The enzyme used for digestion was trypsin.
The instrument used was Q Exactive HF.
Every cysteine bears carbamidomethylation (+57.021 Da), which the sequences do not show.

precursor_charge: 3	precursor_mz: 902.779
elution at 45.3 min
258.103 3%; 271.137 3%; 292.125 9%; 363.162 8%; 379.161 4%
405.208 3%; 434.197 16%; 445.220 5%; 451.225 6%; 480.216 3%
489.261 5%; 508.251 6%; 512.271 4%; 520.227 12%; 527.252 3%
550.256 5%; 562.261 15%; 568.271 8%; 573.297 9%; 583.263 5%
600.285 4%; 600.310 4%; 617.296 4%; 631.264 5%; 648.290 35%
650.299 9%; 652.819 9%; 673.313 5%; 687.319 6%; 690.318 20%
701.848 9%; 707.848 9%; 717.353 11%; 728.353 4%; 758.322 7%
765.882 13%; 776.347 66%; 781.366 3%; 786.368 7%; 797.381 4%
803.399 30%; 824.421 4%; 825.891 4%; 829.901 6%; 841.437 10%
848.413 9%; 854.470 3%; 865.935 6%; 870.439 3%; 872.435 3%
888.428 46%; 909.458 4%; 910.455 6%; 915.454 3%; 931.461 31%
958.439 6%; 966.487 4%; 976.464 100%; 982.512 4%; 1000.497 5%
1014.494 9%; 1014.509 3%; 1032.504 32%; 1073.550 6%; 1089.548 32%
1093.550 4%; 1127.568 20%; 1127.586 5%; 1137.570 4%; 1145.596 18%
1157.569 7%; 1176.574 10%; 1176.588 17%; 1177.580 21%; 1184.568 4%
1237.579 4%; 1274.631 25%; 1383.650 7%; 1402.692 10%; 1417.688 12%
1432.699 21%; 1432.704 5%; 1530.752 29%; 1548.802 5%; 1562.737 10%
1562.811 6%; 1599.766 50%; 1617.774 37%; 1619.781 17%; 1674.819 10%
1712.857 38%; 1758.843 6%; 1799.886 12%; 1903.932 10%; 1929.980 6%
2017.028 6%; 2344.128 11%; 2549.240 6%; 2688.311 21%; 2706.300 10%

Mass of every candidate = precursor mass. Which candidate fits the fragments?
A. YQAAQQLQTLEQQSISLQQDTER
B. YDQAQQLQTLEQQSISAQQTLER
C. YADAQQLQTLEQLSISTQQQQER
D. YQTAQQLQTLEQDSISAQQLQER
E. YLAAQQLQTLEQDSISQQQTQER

A

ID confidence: 0.99
Assignments: 271.14 = int. QAA, 292.13 = b2, 363.16 = b3, 405.21 = y3, 434.20 = b4, 445.22 = y7^2, 480.22 = y8-NH3^2, 520.23 = y4, 562.26 = b5, 631.26 = y5-NH3, 648.29 = y5, 652.82 = y11^2, 690.32 = b6, 707.85 = y12-H2O^2, 776.35 = y6, 781.37 = y13^2, 786.37 = b7-NH3, 803.40 = b7, 888.43 = y15^2, 931.46 = b8, 958.44 = y8-H2O, 976.46 = y8, 1000.50 = y17-NH3^2, 1014.49 = b9-H2O, 1032.50 = b9, 1089.55 = y9, 1127.59 = b10-H2O, 1145.60 = b10, 1176.59 = y10, 1274.63 = b11, 1402.69 = b12, 1432.70 = y12, 1530.75 = b13, 1599.77 = b14-H2O, 1617.77 = b14, 1674.82 = y14, 1712.86 = b15-H2O, 1758.84 = y15-NH3, 1799.89 = b16-H2O, 1903.93 = y16, 2017.03 = y17, 2344.13 = y20